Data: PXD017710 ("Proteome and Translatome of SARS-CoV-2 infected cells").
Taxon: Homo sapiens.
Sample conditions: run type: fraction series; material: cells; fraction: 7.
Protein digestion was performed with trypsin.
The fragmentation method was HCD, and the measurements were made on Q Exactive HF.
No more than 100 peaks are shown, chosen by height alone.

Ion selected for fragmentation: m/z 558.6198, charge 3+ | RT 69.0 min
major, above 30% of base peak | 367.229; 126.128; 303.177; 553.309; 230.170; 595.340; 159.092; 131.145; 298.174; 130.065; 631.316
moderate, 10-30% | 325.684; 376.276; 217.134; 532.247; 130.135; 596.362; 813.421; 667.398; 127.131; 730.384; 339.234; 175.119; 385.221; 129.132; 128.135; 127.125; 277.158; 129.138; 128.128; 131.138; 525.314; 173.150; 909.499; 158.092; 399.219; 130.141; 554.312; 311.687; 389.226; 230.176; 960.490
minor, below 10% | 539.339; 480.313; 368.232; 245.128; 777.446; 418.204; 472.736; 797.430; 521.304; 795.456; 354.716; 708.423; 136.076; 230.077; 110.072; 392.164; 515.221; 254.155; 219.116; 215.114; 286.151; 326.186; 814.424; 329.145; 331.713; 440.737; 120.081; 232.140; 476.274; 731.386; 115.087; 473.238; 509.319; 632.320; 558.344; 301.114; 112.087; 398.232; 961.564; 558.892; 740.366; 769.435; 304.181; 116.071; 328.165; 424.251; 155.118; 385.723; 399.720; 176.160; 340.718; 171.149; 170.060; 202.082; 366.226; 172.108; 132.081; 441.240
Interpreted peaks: 110.072 = imm(H); 112.087 = imm(R-NH3); 120.081 = imm(F); 126.128 = reporter ion; 127.125 = reporter ion; 127.131 = reporter ion; 128.128 = reporter ion; 128.135 = reporter ion; 129.132 = reporter ion; 129.138 = reporter ion; 130.135 = reporter ion; 130.141 = reporter ion; 131.138 = reporter ion; 131.145 = reporter ion; 158.092 = y1-NH3; 159.092 = imm(W); 175.119 = y1; 202.082 = internal ND-CO; 215.114 = y2-NH3; 217.134 = internal PF-CO; 230.077 = internal ND; 230.170 = whole tag; 232.140 = y2; 245.128 = internal PF; 277.158 = b2^2+; 286.151 = y3-NH3; 301.114 = internal NDA; 303.177 = y3; 304.181 = y3 isotope; 325.684 = b3^2+; 326.186 = b3^2+ isotope; 329.145 = internal VND; 339.234 = a1; 367.229 = b1; 368.232 = b1 isotope; 392.164 = internal PFM[+15.9949]; 399.219 = b4^2+; 399.720 = b4^2+ isotope; 418.204 = y4; 472.736 = b5^2+; 473.238 = b5^2+ isotope; 515.221 = y5-NH3; 525.314 = a2; 532.247 = y5; 553.309 = b2; 554.312 = b2 isotope; 631.316 = y6; 632.320 = y6 isotope; 730.384 = y7; 731.386 = y7 isotope; 769.435 = a4; 797.430 = b4; 813.421 = y8-CH4SO; 814.424 = y8-CH4SO isotope; 960.490 = y9-CH4SO
Best candidate: [+229.1629]-HWPFM[+15.9949]VVNDAGR [0.99]
Mods: a TMT 6/10/11-plex tag on the N-terminus and oxidation on M5 | Calculated monoisotopic mass: 1672.8347 Da | Explained intensity: 70% | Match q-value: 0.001 | Protein: Heat shock cognate 71 kDa protein (HSPA8, P11142) | Protein's organism: Homo sapiens | Residues whose order the peaks leave open: none